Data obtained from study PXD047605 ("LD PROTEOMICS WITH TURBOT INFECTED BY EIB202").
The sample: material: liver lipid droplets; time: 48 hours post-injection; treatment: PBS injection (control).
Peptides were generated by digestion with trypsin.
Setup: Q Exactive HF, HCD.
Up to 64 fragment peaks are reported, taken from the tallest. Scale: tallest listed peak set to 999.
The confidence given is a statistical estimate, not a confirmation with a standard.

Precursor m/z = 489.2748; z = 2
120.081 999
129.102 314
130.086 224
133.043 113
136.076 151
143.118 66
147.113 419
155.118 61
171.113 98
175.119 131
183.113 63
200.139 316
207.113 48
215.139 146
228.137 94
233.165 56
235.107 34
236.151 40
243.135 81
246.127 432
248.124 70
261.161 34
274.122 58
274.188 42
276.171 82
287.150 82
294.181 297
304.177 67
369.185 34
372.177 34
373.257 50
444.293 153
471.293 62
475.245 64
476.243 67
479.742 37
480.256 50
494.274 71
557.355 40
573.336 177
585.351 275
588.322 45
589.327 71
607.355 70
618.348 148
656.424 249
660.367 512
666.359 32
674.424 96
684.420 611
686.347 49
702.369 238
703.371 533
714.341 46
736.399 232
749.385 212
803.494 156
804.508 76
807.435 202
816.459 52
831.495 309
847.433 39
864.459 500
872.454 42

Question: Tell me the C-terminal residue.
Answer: Arginine [R].

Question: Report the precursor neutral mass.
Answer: Neutral mass: 976.535 Da; formula: (m/z − 1.00728) × 2.

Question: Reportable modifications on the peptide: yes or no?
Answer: None to report.

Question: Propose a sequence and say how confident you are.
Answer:
1) LGFSEAVVR, 99%

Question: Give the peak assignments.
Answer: [(120.081, "Imm-F"), (143.118, "a2"), (171.113, "b2"), (175.119, "y1"), (274.188, "y2"), (373.257, "y3"), (444.293, "y4"), (573.336, "y5"), (660.367, "y6"), (686.347, "b7-H2O"), (807.435, "y7"), (847.433, "y8-NH3"), (864.459, "y8")]
Likely also present: LEELAFTR, charge 2, m/z 489.76; its peaks: b2 243.135, b3 372.177, y4 494.274, y5 607.355, b6 703.371, y6 736.399